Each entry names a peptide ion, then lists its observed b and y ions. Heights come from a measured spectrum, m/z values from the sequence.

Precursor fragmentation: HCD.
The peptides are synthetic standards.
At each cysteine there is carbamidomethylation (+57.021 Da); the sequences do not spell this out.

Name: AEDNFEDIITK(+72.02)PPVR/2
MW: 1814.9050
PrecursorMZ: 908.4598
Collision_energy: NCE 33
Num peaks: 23
175.12 12 y1
201.09 10 b2
274.19 1 y2
316.11 7 b3
371.24 5 y3
430.16 7 b4
468.29 100 y4
577.23 13 b5
668.41 23 y5
706.27 2 b6
769.46 62 y6
821.29 7 b7
882.54 75 y7
934.38 4 b8
995.62 33 y8
1047.46 1 b9
1110.65 50 y9
1148.51 1 b10
1239.69 50 y10
1348.63 1 b11
1386.76 14 y11
1500.81 2 y12
1615.83 3 y13

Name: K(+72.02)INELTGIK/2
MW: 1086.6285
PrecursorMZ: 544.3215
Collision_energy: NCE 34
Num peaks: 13
147.11 12 y1
260.20 3 y2
314.21 11 b2
317.22 15 y3
418.27 21 y4
428.25 5 b3
471.27 1 b8++
557.29 5 b4
660.39 11 y6
670.38 2 b5
774.44 100 y7
887.52 29 y8
941.53 1 b8

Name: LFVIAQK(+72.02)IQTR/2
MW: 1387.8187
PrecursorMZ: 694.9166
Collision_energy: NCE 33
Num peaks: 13
175.12 30 y1
261.16 84 b2
276.17 10 y2
360.23 30 b3
404.23 14 y3
423.25 2 y6++
517.31 21 y4
717.43 25 y5
845.48 41 y6
916.52 100 y7
1029.61 67 y8
1128.67 36 y9
1275.74 5 y10

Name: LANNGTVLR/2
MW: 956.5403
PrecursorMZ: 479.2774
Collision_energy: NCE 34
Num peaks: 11
175.12 61 y1
185.13 28 b2
288.20 17 y2
299.17 4 b3
387.22 1 y7++
387.27 19 y3
488.32 15 y4
545.34 61 y5
659.38 47 y6
773.43 100 y7
844.46 58 y8

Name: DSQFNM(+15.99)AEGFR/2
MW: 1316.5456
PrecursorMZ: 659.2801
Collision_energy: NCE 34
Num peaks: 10
175.12 100 y1
203.07 21 b2
331.12 16 b3
379.21 45 y3
494.22 9 y8++
508.25 28 y4
579.29 44 y5
726.32 16 y6
840.37 41 y7
987.44 35 y8